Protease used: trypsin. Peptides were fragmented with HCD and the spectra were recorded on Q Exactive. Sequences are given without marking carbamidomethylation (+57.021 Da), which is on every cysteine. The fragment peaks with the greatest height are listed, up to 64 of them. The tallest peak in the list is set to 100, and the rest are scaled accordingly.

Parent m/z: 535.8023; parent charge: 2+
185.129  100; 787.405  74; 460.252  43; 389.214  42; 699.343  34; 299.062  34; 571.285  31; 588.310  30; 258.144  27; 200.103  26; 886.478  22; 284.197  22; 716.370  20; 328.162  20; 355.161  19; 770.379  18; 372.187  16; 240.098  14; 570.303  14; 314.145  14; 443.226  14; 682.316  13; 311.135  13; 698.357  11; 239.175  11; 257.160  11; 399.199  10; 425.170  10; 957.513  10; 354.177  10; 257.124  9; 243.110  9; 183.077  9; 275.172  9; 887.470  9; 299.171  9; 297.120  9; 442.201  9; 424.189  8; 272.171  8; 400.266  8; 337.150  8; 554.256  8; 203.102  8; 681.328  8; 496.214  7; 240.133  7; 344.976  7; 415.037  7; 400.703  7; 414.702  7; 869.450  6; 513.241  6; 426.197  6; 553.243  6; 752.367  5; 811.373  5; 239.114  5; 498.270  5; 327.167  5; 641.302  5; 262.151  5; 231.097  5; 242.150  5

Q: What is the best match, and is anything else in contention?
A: LAVAQQANQK
Conf.: secure
Competing matches: none in contention

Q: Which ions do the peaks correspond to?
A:
| m/z | ion |
|---|---|
| 185.129 | b2 |
| 200.103 | internal AQ |
| 242.150 | internal AVA |
| 243.110 | internal NQ |
| 257.124 | internal QQ |
| 257.160 | y2-H2O |
| 258.144 | y2-NH3 |
| 275.172 | y2 |
| 284.197 | b3 |
| 299.171 | internal VAQ |
| 314.145 | internal QAN |
| 328.162 | internal AQQ |
| 372.187 | y3-NH3 |
| 389.214 | y3 |
| 399.199 | internal AQQA |
| 442.201 | internal QQAN |
| 443.226 | y4-NH3 |
| 460.252 | y4 |
| 571.285 | y5-NH3 |
| 588.310 | y5 |
| 699.343 | y6-NH3 |
| 716.370 | y6 |
| 770.379 | y7-NH3 |
| 787.405 | y7 |
| 869.450 | y8-NH3 |
| 886.478 | y8 |
| 957.513 | y9 |

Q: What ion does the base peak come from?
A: Assignment for m/z 185.129: b2, i.e. the first 2 residues (LA), charge 1+.

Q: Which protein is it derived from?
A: Dynein heavy chain (LMXM_36_0950, E9ASL5), residues 2989 to 2998.

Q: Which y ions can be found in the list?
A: y2, y3, y4, y5, y6, y7, y8 and y9.